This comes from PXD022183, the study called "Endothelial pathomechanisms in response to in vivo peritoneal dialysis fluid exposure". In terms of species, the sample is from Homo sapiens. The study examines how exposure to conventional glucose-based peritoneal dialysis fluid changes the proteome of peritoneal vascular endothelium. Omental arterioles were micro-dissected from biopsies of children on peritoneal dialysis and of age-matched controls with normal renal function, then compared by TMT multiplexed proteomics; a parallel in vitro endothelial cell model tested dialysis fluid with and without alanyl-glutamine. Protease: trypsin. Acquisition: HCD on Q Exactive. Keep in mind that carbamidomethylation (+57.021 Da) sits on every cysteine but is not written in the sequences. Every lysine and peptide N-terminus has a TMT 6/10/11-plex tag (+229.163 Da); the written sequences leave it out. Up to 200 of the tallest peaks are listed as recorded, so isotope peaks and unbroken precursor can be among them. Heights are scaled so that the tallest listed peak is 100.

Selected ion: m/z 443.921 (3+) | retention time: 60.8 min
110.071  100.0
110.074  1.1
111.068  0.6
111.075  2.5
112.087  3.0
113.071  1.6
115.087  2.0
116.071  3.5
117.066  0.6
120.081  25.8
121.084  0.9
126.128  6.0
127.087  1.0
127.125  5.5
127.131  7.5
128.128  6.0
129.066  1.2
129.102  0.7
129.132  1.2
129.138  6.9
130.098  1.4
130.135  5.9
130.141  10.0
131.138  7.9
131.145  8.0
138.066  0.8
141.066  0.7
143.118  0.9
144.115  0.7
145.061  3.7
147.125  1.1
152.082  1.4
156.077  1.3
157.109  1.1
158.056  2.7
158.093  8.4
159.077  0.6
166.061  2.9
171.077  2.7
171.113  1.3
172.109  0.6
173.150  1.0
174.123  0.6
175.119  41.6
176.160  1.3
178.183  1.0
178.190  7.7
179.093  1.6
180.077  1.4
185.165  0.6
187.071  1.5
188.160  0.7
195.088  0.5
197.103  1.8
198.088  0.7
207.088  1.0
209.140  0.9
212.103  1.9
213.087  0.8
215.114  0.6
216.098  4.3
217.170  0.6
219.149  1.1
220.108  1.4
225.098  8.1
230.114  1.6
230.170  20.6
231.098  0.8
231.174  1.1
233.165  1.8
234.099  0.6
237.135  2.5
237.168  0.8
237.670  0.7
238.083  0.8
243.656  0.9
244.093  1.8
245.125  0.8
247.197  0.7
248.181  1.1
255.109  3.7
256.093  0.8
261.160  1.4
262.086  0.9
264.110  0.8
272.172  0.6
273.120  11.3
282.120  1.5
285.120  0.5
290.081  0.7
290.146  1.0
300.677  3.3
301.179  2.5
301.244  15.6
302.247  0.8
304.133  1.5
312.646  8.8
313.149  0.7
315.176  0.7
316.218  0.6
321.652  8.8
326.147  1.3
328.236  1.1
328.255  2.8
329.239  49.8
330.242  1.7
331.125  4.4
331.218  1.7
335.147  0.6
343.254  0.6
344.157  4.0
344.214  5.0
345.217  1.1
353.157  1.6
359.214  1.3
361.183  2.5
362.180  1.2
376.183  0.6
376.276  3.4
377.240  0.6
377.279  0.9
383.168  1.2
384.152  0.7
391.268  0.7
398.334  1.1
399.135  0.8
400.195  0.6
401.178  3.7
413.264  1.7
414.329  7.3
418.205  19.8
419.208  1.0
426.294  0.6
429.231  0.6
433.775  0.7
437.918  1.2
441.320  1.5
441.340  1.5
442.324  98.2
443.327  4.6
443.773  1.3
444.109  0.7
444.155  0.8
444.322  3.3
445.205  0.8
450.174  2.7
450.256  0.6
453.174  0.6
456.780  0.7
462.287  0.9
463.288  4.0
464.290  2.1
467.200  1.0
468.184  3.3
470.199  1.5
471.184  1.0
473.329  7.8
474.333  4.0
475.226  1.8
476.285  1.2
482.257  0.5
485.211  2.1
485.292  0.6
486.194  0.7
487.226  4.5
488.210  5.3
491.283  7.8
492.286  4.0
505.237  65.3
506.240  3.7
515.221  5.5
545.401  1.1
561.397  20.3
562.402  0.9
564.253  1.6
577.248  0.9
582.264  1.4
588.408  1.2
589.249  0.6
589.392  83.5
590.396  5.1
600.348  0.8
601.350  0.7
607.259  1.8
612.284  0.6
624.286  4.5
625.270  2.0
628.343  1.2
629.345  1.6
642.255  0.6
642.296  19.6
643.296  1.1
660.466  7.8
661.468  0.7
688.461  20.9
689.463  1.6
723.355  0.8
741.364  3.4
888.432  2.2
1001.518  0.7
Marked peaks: 175.119 [y1 +R], 290.146 [y2 +D], 361.183 [y3 +A], 418.205 [y4 +G], 505.237 [y5 +S], 642.296 [y6 +H], 321.652 [y6²⁺], 741.364 [y7 +V], 888.432 [y8 +F], 1001.518 [y9 +L], 329.239 [b1 +V], 589.392 [b3 +LF], 688.461 [b4 +V], 413.264 [b5²⁺ +H], 456.780 [b6²⁺ +S], 485.292 [b7²⁺ +G], 157.109 [y1-H2O], 158.093 [y1-NH3], 273.120 [y2-NH3], 344.157 [y3-NH3], 400.195 [y4-H2O], 401.178 [y4-NH3], 487.226 [y5-H2O], 488.210 [y5-NH3], 624.286 [y6-H2O], 625.270 [y6-NH3], 312.646 [y6-H2O²⁺], 723.355 [y7-H2O], 362.180 [y7-H2O²⁺], 476.285 [b7-H2O²⁺], 301.244 [a1], 414.329 [a2], 561.397 [a3], 660.466 [a4], 437.918 [precursor-H2O³⁺], 117.066 [internal SG-CO], 129.066 [internal GA], 145.061 [internal SG], 159.077 [internal AD-CO], 187.071 [internal AD], 197.103 [internal HS-CO], 198.088 [internal SGA-H2O], 207.088 [internal HS-H2O], 209.140 [internal VH-CO], 216.098 [internal SGA], 225.098 [internal HS], 233.165 [internal LF-CO], 237.135 [internal VH], 244.093 [internal GAD], 261.160 [internal LF], 264.110 [internal HSG-H2O], 282.120 [internal HSG], 331.125 [internal SGAD], 353.157 [internal HSGA], 110.071 [imm(H)], 112.087 [imm(R-NH3)], 120.081 [imm(F)], 230.170 [intact tag], 126.128 [tag reporter], 127.125 [tag reporter], 127.131 [tag reporter], 128.128 [tag reporter], 129.132 [tag reporter], 129.138 [tag reporter], 130.135 [tag reporter], 130.141 [tag reporter], 131.138 [tag reporter], 131.145 [tag reporter], 111.075 [imm(H) 13C], 121.084 [imm(F) 13C], 231.174 [intact tag 13C], 302.247 [a1 13C], 313.149 [y6-H2O²⁺ 13C], 330.242 [b1 13C], 419.208 [y4 13C], 506.240 [y5 13C], 562.402 [a3 13C], 590.396 [b3 13C], 643.296 [y6 13C], 661.468 [a4 13C], 689.463 [b4 13C]
Assignment: VLFVHSGADR, probability 99%
Modifications: only the fixed ones
Formula: C57[13C]4H97N16[15N]O16
Share of listed intensity explained: 71%
Source protein: Chondroitin sulfate proteoglycan 4 (CSPG4, Q6UVK1)
Precursor neutral mass: 1328.741 Da
Residues the ladder does not order: none